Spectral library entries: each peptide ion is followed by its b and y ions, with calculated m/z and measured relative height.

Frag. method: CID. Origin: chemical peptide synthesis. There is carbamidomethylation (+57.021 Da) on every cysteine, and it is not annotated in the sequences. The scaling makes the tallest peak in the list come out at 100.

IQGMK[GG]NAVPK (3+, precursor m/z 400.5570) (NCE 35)
147.113 6 "y1" / 207.639 3 "y4++" / 242.150 29 "b2" / 244.166 73 "y2" / 264.661 2 "y5++" / 299.171 6 "b3" /
336.679 8 "b5++" / 343.234 29 "y3" / 385.730 18 "y6++" / 393.700 2 "b6++" / 414.271 13 "y4" / 429.219 11 "b7++" /
430.212 11 "b4" / 451.250 5 "y7++" / 478.753 19 "b8++" / 479.761 100 "y8++" / 527.279 5 "b9++" / 528.314 21 "y5" /
543.790 45 "y9++" / 672.350 2 "b5" / 770.452 1 "y6" / 857.430 2 "b7"

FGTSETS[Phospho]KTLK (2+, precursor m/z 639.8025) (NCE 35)
205.097 7 "b2" / 260.197 19 "y2" / 306.145 18 "b3" / 328.673 4 "y5++" / 361.245 25 "y3" / 379.196 5 "y6++" /
393.177 6 "b4" / 443.718 71 "y7++" / 459.684 13 "b8++" / 487.234 62 "y8++" / 489.340 44 "y4" / 510.208 9 "b9++" /
522.219 30 "b5" / 537.758 100 "y9++" / 566.750 38 "b10++" / 623.267 54 "b6" / 656.338 35 "y5" / 757.386 19 "y6" /
790.266 1 "b7" / 886.428 5 "y7" / 918.360 16 "b8" / 973.460 28 "y8" / 1019.408 21 "b9" / 1074.508 7 "y9" /
1131.529 7 "y10" / 1132.492 35 "b10"

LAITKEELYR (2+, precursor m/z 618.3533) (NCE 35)
175.119 3 "y1" / 185.128 5 "b2" / 264.181 1 "b5++" / 298.213 6 "b3" / 338.182 58 "y2" / 355.179 3 "y5++" /
399.260 11 "b4" / 419.227 29 "y6++" / 451.266 14 "y3" / 469.751 29 "y7++" / 526.293 100 "y8++" / 527.355 6 "b5" /
531.297 3 "b9++" / 561.811 45 "y9++" / 580.309 27 "y4" / 656.398 6 "b6" / 709.352 75 "y5" / 785.440 6 "b7" /
837.446 43 "y6" / 898.524 21 "b8" / 938.494 51 "y7" / 1051.578 16 "y8" / 1061.588 9 "b9" / 1122.615 2 "y9"

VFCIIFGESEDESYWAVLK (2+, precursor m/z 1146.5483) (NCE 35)
359.265 5 "y3" / 407.175 9 "b3" / 430.302 15 "y4" / 520.259 8 "b4" / 616.382 20 "y5" / 620.298 1 "y10++" /
633.343 24 "b5" / 728.336 4 "y12++" / 779.445 15 "y6" / 780.411 38 "b6" / 830.380 3 "y14++" / 837.433 11 "b7" /
866.477 24 "y7" / 886.923 3 "y15++" / 943.465 4 "y16++" / 966.475 43 "b8" / 995.520 14 "y8" / 1023.480 15 "y17++" /
1053.507 17 "b9" / 1097.014 6 "y18++" / 1110.547 44 "y9" / 1182.550 9 "b10" / 1239.589 30 "y10" / 1297.577 8 "b11" /
1326.621 75 "y11" / 1426.620 15 "b12" / 1455.664 24 "y12" / 1512.685 100 "y13" / 1513.651 66 "b13" / 1659.754 84 "y14" /
1676.715 9 "b14" / 1772.838 21 "y15" / 1862.794 12 "b15" / 1885.922 4 "y16" / 1933.831 12 "b16"

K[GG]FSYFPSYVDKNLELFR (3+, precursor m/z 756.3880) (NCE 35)
390.214 8 "b2" / 435.271 3 "y3" / 460.272 5 "y7++" / 477.246 3 "b3" / 517.785 2 "y8++" / 564.314 3 "y4" /
567.319 2 "y9++" / 640.309 3 "b4" / 648.851 1 "y10++" / 677.398 3 "y5" / 738.862 1 "b11++" / 740.893 11 "y12++" /
787.377 5 "b5" / 791.441 8 "y6" / 814.428 10 "y13++" / 919.536 3 "y7" / 939.475 100 "y15++" / 1013.009 4 "y16++" /
1034.563 5 "y8" / 1133.631 2 "y9" / 1134.526 3 "b8" / 1233.594 1 "b9" / 1348.621 1 "b10" / 1480.779 2 "y12"

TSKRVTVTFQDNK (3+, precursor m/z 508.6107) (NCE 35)
189.087 3 "b2" / 261.156 41 "y2" / 286.679 1 "b5++" / 317.182 1 "b3" / 326.158 3 "y5++" / 337.203 3 "b6++" /
376.183 8 "y3" / 386.737 8 "b7++" / 426.217 2 "y7++" / 437.261 7 "b8++" / 473.283 4 "b4" / 476.740 4 "y8++" /
510.795 2 "b9++" / 572.352 7 "b5" / 574.825 7 "b10++" / 604.325 5 "y10++" / 632.338 100 "b11++" / 651.310 21 "y5" /
668.373 19 "y11++" / 673.399 6 "b6" / 689.360 20 "b12++" / 711.889 14 "y12++" / 752.357 25 "y6" / 772.468 13 "b7" /
851.426 4 "y7" / 873.515 4 "b8" / 1020.584 2 "b9"

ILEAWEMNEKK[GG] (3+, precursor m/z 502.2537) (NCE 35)
227.175 14 "b2" / 261.156 3 "y1" / 316.672 3 "y4++" / 356.218 4 "b3" / 382.192 5 "y5++" / 389.251 3 "y2" /
427.255 4 "b4" / 446.713 3 "y6++" / 518.293 3 "y3" / 539.753 10 "y7++" / 575.271 11 "y8++" / 613.334 3 "b5" /
632.336 11 "y4" / 639.793 100 "y9++" / 696.335 28 "y10++" / 742.377 6 "b6" / 763.377 5 "y5" / 873.417 1 "b7" /
892.419 2 "y6"

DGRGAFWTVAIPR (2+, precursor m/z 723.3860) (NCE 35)
272.172 3 "y2" / 329.157 1 "b3" / 456.293 2 "y4" / 555.361 2 "y5" / 587.804 1 "b11++" / 637.362 2 "y11++" /
656.409 4 "y6" / 665.873 100 "y12++" / 842.488 4 "y7" / 989.557 3 "y8" / 990.479 2 "b9" / 1060.594 2 "y9" /
1061.516 4 "b10" / 1117.615 6 "y10" / 1174.600 5 "b11"

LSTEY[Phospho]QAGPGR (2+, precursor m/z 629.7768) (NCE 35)
201.123 2 "b2" / 232.140 3 "y2" / 293.159 1 "y6++" / 329.193 44 "y3" / 386.215 81 "y4" / 414.674 2 "y7++" /
431.214 5 "b4" / 457.252 40 "y5" / 479.195 5 "y8++" / 529.719 100 "y9++" / 573.235 19 "y10++" / 585.310 35 "y6" /
674.243 6 "b5" / 802.302 12 "b6" / 828.340 60 "y7" / 873.339 24 "b7" / 930.360 17 "b8" / 957.383 19 "y8" /
1027.413 1 "b9" / 1058.430 15 "y9" / 1084.435 6 "b10" / 1145.462 4 "y10"